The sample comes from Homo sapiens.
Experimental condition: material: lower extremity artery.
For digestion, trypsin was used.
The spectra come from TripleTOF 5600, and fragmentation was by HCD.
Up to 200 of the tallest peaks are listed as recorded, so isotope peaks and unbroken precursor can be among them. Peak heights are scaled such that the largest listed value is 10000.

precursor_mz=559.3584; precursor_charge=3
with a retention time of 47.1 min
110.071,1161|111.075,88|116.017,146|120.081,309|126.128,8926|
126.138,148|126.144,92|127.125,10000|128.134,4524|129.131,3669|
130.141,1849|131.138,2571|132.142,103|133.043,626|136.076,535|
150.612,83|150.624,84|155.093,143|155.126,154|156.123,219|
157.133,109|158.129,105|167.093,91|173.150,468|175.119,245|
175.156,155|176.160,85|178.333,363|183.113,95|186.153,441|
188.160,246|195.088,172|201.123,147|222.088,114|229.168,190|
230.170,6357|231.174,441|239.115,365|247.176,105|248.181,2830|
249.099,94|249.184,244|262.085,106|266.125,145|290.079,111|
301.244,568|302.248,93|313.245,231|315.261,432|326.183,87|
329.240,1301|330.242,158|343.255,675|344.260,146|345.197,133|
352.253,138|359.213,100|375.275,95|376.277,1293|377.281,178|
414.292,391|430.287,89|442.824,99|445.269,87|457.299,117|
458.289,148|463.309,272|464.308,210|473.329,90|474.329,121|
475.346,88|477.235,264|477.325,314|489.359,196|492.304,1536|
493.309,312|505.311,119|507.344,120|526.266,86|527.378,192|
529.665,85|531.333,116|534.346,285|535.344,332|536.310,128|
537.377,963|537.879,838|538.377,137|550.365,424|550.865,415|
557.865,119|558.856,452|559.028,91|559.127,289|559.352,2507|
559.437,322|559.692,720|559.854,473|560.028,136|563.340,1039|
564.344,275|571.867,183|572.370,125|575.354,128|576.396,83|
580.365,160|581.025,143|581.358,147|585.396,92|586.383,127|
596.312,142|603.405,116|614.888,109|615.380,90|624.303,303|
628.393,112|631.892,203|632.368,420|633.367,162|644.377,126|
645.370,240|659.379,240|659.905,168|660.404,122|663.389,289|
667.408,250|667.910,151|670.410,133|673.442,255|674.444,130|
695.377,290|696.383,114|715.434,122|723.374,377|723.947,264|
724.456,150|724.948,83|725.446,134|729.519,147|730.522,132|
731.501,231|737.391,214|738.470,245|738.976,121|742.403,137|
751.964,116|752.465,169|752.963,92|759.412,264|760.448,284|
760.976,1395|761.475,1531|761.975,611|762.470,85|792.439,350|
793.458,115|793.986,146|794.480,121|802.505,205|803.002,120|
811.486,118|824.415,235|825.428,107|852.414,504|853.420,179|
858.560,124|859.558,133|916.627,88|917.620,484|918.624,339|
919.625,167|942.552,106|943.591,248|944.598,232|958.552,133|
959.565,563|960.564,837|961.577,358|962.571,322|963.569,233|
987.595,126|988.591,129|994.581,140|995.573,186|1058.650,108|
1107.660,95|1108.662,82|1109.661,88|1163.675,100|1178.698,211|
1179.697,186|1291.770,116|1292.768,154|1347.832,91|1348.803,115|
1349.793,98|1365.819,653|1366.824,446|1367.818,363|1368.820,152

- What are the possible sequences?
  [TMT6plex]-LALK[TMT6plex]EEASK[TMT6plex]
Posterior probability: 0.99
Close rivals: -

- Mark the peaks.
  126.128 [reporter]; 127.125 [reporter]; 128.134 [reporter]; 129.131 [reporter]; 130.141 [reporter]; 131.138 [reporter]; 132.142 [reporter M+1]; 230.170 [intact tag]; 231.174 [intact tag M+1]; 315.261 [a1]; 343.255 [b1]; 344.260 [b1 M+1]; 376.277 [y1]; 377.281 [y1 M+1]; 414.292 [b2]; 442.824 [b4^2]; 463.309 [y2]; 507.344 [b5^2]; 527.378 [b3]; 534.346 [y3]; 571.867 [b6^2]; 572.370 [b6^2 M+1]; 575.354 [y6^2]; 631.892 [y7^2]; 663.389 [y4]; 667.408 [y8^2]; 667.910 [y8^2 M+1]; 792.439 [y5]